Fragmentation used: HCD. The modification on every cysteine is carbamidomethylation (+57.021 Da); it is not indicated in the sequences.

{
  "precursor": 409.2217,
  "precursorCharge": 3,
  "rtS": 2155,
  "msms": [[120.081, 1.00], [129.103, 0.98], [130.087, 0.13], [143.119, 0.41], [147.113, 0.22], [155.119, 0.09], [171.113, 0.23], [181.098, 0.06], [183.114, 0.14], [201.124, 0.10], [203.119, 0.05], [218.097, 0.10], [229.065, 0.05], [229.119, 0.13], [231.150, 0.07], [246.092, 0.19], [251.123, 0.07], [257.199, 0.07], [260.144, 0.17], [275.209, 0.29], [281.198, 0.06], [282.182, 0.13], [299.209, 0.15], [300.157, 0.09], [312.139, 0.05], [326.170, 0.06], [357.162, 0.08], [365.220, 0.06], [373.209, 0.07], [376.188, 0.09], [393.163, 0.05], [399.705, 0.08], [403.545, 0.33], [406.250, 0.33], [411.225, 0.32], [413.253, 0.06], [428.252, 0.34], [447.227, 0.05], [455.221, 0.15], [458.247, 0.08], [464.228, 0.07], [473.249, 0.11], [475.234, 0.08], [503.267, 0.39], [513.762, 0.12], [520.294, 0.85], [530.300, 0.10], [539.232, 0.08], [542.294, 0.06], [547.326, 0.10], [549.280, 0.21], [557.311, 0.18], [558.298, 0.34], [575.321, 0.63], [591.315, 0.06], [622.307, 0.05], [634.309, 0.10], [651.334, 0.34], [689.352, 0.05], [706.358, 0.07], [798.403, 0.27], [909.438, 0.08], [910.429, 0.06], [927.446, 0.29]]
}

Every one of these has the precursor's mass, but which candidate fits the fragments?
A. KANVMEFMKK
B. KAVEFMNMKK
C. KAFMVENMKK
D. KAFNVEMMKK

B
The b and y ion matches total 6 for A, 16 for B, 7 for C and 6 for D.

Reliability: secure, 99%
Identified fragments:
147.113 → y1 +K
275.209 → y2 +K
406.250 → y3 +M
520.294 → y4 +N
651.334 → y5 +M
326.170 → y5^2
798.403 → y6 +F
399.705 → y6^2
927.446 → y7 +E
464.228 → y7^2
513.762 → y8^2 +V
549.280 → y9^2 +A
299.209 → b3 +KAV
428.252 → b4 +E
575.321 → b5 +F
706.358 → b6 +M
129.103 → y1-H2O
130.087 → y1-NH3
257.199 → y2-H2O
503.267 → y4-NH3
634.309 → y5-NH3
909.438 → y7-H2O
455.221 → y7-H2O^2
183.114 → b2-NH3
281.198 → b3-H2O
282.182 → b3-NH3
411.225 → b4-NH3
557.311 → b5-H2O
558.298 → b5-NH3
547.326 → a5
403.545 → p-NH3^3
143.119 → int(AV-CO)
171.113 → int(AV)
201.124 → int(VE-CO)
218.097 → int(MN-CO)
229.119 → int(VE)
246.092 → int(MN)
260.144 → int(MK)
300.157 → int(AVE)
376.188 → int(VEF)
393.163 → int(FMN)
447.227 → int(AVEF)
120.081 → imm F